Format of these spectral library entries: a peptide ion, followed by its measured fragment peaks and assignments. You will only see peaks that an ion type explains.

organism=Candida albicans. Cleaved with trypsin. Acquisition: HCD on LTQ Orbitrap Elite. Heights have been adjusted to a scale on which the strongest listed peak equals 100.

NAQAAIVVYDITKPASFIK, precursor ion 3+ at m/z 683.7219
• 101.072;54 (immonium Q)
• 120.082;49 (immonium F)
• 129.103;53 (y1-18)
• 130.087;25 (y1-17)
• 136.077;100 (immonium Y)
• 147.114;45 (y1)
• 158.093;56 (a2)
• 186.088;30 (b2)
• 256.167;27 (int AAI)
• 260.198;10 (y2)
• 271.142;23 (int AQA)
• 297.121;16 (b3-17)
• 314.148;38 (b3)
• 355.236;17 (int AAIV)
• 378.170;11 (int VYD)
• 385.186;14 (b4)
• 403.200;11 (int PASF)
• 641.859;13 (y11^2)
• 662.393;53 (y6)
• 691.393;13 (y12^2)
• 691.895;14 (y12^2 isotope)
• 740.932;12 (y13^2)
• 790.487;15 (y7)
• 891.540;17 (y8)
• 1004.622;10 (y9)
• 1119.650;20 (y10)
• 1282.717;27 (y11)
• 1381.784;15 (y12)
Match confidence: confident, 99%

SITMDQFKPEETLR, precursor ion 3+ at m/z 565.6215
• 101.072;13 (immonium Q)
• 102.056;10 (immonium E)
• 104.054;6 (immonium M)
• 120.082;92 (immonium F)
• 158.092;4 (y1-17)
• 173.129;100 (a2)
• 175.120;20 (y1)
• 201.124;28 (b2)
• 284.162;5 (b3-18)
• 302.173;6 (b3)
• 348.123;4 (int TMD)
• 518.297;4 (y4)
• 631.826;8 (y10^2)
• 697.342;4 (y11^2)
• 744.392;47 (y6)
• 747.870;14 (y12^2)
• 795.404;13 (y13-18^2)
• 872.489;11 (y7)
• 1019.555;9 (y8)
Match confidence: confident, 99%

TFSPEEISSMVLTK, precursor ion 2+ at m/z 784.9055
• 102.056;15 (immonium E)
• 104.054;15 (immonium M)
• 120.082;89 (immonium F)
• 129.103;62 (y1-18)
• 130.087;34 (y1-17)
• 147.114;58 (y1)
• 221.130;100 (a2)
• 248.162;52 (y2)
• 249.125;52 (b2)
• 336.160;10 (b3)
• 356.147;29 (int PEE)
• 361.247;14 (y3)
• 617.331;27 (y11^2)
• 765.424;32 (y7)
• 878.513;20 (y8)
• 1007.551;21 (y9)
• 1136.584;17 (y10)
• 1233.651;22 (y11)
Match confidence: confident, 99%